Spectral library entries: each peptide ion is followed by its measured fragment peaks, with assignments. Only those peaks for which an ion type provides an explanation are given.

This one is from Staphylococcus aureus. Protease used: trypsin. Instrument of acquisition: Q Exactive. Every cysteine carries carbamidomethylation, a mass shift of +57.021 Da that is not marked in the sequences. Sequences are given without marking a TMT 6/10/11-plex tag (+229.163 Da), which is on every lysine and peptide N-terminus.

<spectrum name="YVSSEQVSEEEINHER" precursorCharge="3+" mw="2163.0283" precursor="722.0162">
<peaks>
<pt productMz="101.071" abundance="31" annotation="imm Q"/>
<pt productMz="102.055" abundance="48" annotation="imm E"/>
<pt productMz="110.072" abundance="10" annotation="imm H"/>
<pt productMz="175.119" abundance="25" annotation="y1"/>
<pt productMz="189.087" abundance="12" annotation="int. SE-CO"/>
<pt productMz="199.071" abundance="16" annotation="int. SE-H2O"/>
<pt productMz="217.082" abundance="23" annotation="int. SE"/>
<pt productMz="230.170" abundance="13" annotation="whole tag"/>
<pt productMz="304.161" abundance="13" annotation="y2"/>
<pt productMz="393.233" abundance="26" annotation="b1"/>
<pt productMz="424.193" abundance="7" annotation="y3-NH3"/>
<pt productMz="441.220" abundance="31" annotation="y3"/>
<pt productMz="464.307" abundance="9" annotation="a2"/>
<pt productMz="492.301" abundance="36" annotation="b2"/>
<pt productMz="538.236" abundance="11" annotation="y4-NH3"/>
<pt productMz="555.262" abundance="29" annotation="y4"/>
<pt productMz="561.323" abundance="14" annotation="b3-H2O"/>
<pt productMz="579.333" abundance="51" annotation="b3"/>
<pt productMz="638.371" abundance="8" annotation="a4"/>
<pt productMz="648.354" abundance="47" annotation="b4-H2O"/>
<pt productMz="666.365" abundance="58" annotation="b4"/>
<pt productMz="668.346" abundance="31" annotation="y5"/>
<pt productMz="767.412" abundance="22" annotation="a5"/>
<pt productMz="777.396" abundance="21" annotation="b5-H2O"/>
<pt productMz="795.407" abundance="100" annotation="b5"/>
<pt productMz="797.389" abundance="29" annotation="y6"/>
<pt productMz="895.471" abundance="18" annotation="a6"/>
<pt productMz="908.419" abundance="10" annotation="y7-H2O"/>
<pt productMz="923.466" abundance="94" annotation="b6"/>
<pt productMz="926.431" abundance="38" annotation="y7"/>
<pt productMz="1022.534" abundance="13" annotation="b7"/>
<pt productMz="1037.464" abundance="10" annotation="y8-H2O"/>
<pt productMz="1055.474" abundance="25" annotation="y8"/>
<pt productMz="1124.496" abundance="8" annotation="y9-H2O"/>
<pt productMz="1142.506" abundance="82" annotation="y9"/>
<pt productMz="1241.574" abundance="16" annotation="y10"/>
</peaks>
</spectrum>
Match confidence: high, 99%

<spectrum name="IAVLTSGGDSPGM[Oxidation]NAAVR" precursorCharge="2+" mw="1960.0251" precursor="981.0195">
<peaks>
<pt productMz="175.119" abundance="30" annotation="y1"/>
<pt productMz="230.170" abundance="77" annotation="whole tag"/>
<pt productMz="315.259" abundance="43" annotation="a1"/>
<pt productMz="343.254" abundance="65" annotation="b1"/>
<pt productMz="386.296" abundance="10" annotation="a2"/>
<pt productMz="414.291" abundance="100" annotation="b2"/>
<pt productMz="485.365" abundance="19" annotation="a3"/>
<pt productMz="513.360" abundance="96" annotation="b3"/>
<pt productMz="530.304" abundance="8" annotation="y5"/>
<pt productMz="598.449" abundance="6" annotation="a4"/>
<pt productMz="626.444" abundance="61" annotation="b4"/>
<pt productMz="727.491" abundance="29" annotation="b5"/>
<pt productMz="796.512" abundance="6" annotation="b6-H2O"/>
<pt productMz="814.524" abundance="10" annotation="b6"/>
<pt productMz="854.448" abundance="96" annotation="y9-CH4SO"/>
<pt productMz="871.545" abundance="6" annotation="b7"/>
<pt productMz="918.445" abundance="22" annotation="y9"/>
<pt productMz="928.564" abundance="6" annotation="b8"/>
<pt productMz="1043.594" abundance="54" annotation="b9"/>
<pt productMz="1083.517" abundance="18" annotation="y12-CH4SO"/>
<pt productMz="1130.625" abundance="23" annotation="b10"/>
<pt productMz="1170.550" abundance="30" annotation="y13-CH4SO"/>
<pt productMz="1234.547" abundance="6" annotation="y13"/>
<pt productMz="1271.598" abundance="45" annotation="y14-CH4SO"/>
<pt productMz="1335.596" abundance="10" annotation="y14"/>
<pt productMz="1384.681" abundance="49" annotation="y15-CH4SO"/>
<pt productMz="1448.682" abundance="10" annotation="y15"/>
<pt productMz="1483.750" abundance="29" annotation="y16-CH4SO"/>
<pt productMz="1554.788" abundance="49" annotation="y17-CH4SO"/>
<pt productMz="1618.785" abundance="7" annotation="y17"/>
</peaks>
</spectrum>
Match confidence: high, 98%